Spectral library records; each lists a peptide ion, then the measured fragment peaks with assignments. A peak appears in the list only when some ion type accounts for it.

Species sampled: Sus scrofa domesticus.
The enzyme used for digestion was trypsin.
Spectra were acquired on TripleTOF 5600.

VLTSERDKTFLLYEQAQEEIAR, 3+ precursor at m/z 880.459
120.080 8 Imm-F
136.076 10 Imm-Y
175.116 5 y1
185.167 22 a2
199.180 4 int LL-CO
213.161 13 b2
227.176 5 int LL
246.154 8 y2
488.289 9 y4
617.327 19 y5
702.402 10 b12++
727.380 7 y6-H2O
728.354 7 y6-NH3
745.392 35 y6
799.393 7 y7-NH3
801.411 9 b7
816.424 56 y7
848.458 9 b14++
912.490 7 b15++
927.452 19 y8-NH3
944.486 75 y8
977.504 14 y16++
1030.565 7 b9
1055.503 13 y9-H2O
1073.522 73 y9
1177.638 6 b10
1214.125 7 y20++
1236.583 100 y10
1262.709 9 a11
1290.692 13 b11
1349.674 41 y11
1375.802 6 a12
1403.784 9 b12
1462.738 16 y12
Match confidence: 99%